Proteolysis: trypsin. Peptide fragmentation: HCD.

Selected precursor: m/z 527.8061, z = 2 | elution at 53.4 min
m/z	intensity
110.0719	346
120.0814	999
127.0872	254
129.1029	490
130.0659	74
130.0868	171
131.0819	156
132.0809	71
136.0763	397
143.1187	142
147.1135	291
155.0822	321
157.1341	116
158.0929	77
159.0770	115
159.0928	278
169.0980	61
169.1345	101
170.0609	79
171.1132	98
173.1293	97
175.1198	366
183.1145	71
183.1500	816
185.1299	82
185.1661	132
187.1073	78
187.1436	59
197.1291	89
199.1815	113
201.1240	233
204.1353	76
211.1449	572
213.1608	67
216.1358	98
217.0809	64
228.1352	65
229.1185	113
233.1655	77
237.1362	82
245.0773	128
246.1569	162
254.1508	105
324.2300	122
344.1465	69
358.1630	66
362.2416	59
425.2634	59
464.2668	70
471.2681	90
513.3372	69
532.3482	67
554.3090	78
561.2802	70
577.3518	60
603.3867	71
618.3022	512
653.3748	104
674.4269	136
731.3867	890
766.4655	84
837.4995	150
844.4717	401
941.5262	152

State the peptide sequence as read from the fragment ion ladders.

The precursor at m/z 527.8061, charge 2+, has a neutral mass of 1053.598 Da.

y-ion series, C-terminus onward, starting at 19.018 (water plus a proton):
y1 175.1198: +156.1020 = R
y2 246.1569: +71.0371 = A
y4 561.2802: +315.1233 = a gap (could be E + W, in either order)
y5 618.3022: +57.0220 = G
y6 731.3867: +113.0845 = L/I
y7 844.4717: +113.0850 = L/I
y8 941.5262: +97.0545 = P
End of the y ladder to MH+: 113.08 = L/I

b series, N-terminal end first, starting from the mass of a proton (1.007):
b2 211.1449: +210.1376 = a gap (could be L/I + P, in either order)
b3 324.2300: +113.0851 = L/I

Together the steps give LPLLG{315.1233}AR, with each open stretch written as its mass. L stands for leucine or isoleucine, which have the same mass.

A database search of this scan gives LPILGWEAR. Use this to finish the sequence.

WE accounts for the 315.1233 gap (calc. 315.122).
The whole peptide comes to 1053.597 Da, against 1053.598 measured.

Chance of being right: 0.99
Interpreted peaks: 158.0929 = y1-NH3, 159.0928 = imm. W, 175.1198 = y1, 183.1500 = a2, 211.1449 = b2, 246.1569 = y2, 324.2300 = b3, 471.2681 = y8²⁺, 561.2802 = y4, 618.3022 = y5, 731.3867 = y6, 844.4717 = y7, 941.5262 = y8